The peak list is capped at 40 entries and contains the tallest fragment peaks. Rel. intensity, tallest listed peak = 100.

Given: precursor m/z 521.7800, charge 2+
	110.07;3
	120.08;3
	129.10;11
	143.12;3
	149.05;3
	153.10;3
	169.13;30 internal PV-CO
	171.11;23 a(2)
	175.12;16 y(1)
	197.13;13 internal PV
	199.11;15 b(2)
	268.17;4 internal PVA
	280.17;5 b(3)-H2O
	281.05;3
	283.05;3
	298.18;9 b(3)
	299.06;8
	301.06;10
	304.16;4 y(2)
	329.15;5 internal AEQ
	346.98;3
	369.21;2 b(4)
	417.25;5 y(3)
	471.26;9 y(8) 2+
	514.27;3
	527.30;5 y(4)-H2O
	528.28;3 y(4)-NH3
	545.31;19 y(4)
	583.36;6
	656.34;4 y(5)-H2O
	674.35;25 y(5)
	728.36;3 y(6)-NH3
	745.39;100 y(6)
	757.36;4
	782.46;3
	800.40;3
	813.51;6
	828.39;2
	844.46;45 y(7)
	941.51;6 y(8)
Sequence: TPVAEQIER, 99%
PTMs: none
Molecular formula: C44H75N13O16
Calculated mass: 1041.5455 Da
Error: -0.0 ppm
Protein: Drebrin (DBN1, Q16643)
Protein's organism: Homo sapiens
Observed mass: 1041.545 Da
Stretches of unproven order: none

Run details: The material is from Homo sapiens. Acquired with HCD fragmentation.